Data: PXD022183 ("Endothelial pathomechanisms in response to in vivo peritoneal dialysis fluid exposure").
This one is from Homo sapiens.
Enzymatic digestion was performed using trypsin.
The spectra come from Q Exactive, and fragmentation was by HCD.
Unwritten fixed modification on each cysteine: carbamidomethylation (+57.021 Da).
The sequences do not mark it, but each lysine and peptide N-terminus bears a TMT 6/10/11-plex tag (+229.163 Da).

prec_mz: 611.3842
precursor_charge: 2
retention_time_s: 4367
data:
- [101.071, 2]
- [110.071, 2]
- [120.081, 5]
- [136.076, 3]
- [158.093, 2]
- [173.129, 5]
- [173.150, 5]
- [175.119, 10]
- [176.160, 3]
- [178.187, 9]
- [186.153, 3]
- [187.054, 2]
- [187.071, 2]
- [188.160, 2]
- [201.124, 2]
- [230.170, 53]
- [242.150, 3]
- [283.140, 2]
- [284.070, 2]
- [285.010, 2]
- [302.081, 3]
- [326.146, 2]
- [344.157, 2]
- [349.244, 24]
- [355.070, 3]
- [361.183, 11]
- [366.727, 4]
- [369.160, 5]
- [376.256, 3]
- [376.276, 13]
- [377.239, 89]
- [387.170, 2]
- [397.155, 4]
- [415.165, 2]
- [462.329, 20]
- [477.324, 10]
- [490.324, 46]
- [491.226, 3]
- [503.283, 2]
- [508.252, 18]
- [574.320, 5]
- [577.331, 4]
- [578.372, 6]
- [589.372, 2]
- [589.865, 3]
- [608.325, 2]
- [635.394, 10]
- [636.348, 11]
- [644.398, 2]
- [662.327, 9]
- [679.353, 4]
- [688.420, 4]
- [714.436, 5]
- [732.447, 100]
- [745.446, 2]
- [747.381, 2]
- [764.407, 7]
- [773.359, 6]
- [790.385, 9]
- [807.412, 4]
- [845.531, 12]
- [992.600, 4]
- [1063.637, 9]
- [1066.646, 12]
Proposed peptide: FIPGTTK - 99%
Modified residues: only the fixed ones
Monoisotopic mass: 1220.7535 Da
Error: +0.3 ppm
Explained intensity: 65%
Bonds covered: 6 of 6
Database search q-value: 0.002
Protein: Mitochondrial inner membrane protein Mpv17 (MPV17, P39210)
Protein positions: 76-82
Order not shown by the fragments: none
Annotation:
| m/z | ion |
|---|---|
| 120.081 | imm F |
| 230.170 | tag ion |
| 349.244 | a1+ |
| 366.727 | y5++ |
| 376.276 | y1+ |
| 377.239 | b1+ |
| 462.329 | a2+ |
| 477.324 | y2+ |
| 490.324 | b2+ |
| 578.372 | y3+ |
| 635.394 | y4+ |
| 644.398 | b4+ |
| 714.436 | y5-H2O+ |
| 732.447 | y5+ |
| 745.446 | b5+ |
| 845.531 | y6+ |